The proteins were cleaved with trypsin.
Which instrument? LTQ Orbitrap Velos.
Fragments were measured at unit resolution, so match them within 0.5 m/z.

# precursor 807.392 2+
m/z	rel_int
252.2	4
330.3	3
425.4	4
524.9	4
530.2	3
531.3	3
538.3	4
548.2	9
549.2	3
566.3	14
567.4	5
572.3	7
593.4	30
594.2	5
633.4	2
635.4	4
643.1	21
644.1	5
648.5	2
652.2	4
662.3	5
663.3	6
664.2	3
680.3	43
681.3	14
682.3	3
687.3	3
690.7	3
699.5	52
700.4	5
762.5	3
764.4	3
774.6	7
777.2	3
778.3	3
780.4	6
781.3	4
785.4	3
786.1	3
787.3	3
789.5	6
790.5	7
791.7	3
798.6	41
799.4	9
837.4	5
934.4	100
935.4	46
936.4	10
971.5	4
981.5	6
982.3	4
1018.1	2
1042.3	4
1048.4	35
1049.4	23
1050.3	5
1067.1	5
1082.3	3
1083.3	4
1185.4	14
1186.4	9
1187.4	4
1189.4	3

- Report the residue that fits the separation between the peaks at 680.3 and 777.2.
  The peaks are 96.9 apart, matching proline (P) with residue mass 97.1.

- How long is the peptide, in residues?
  Residue count: 14.

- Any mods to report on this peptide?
  Negative.

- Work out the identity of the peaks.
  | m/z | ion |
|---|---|
| 572.3 | y4 |
| 643.1 | y5 |
| 780.4 | y6 |
| 837.4 | y7 |
| 934.4 | y8 |
| 1048.4 | y9 |
| 1185.4 | y10 |
| 593.4 | y10 2+ |
| 699.5 | y12 2+ |
| 566.3 | b5 |
| 680.3 | b6 |
| 777.2 | b7 |
| 971.5 | b9 |
| 1042.3 | b10 |
| 1189.4 | b11 |
| 548.2 | b5-H2O |
| 662.3 | b6-H2O |
| 663.3 | b6-NH3 |
| 538.3 | a5 |
| 798.6 | parent-H2O 2+ |
| 549.2 | b5-H2O isotope |
| 567.4 | b5 isotope |
| 644.1 | y5 isotope |
| 664.2 | b6-NH3 isotope |
| 681.3 | b6 isotope |
| 781.3 | y6 isotope |
| 935.4 | y8 isotope |
| 1049.4 | y9 isotope |
| 1186.4 | y10 isotope |

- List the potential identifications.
  TDIVHNPGHAFSYR [secure]

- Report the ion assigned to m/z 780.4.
  You are looking at y6 at m/z 780.4, which corresponds to the last 6 residues (HAFSYR), charge 1+.

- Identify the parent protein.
  Cuticle protein (BEMITA_LOCUS7660, A0A9P0F4L8), residues 492 to 505.

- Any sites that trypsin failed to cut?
  None present.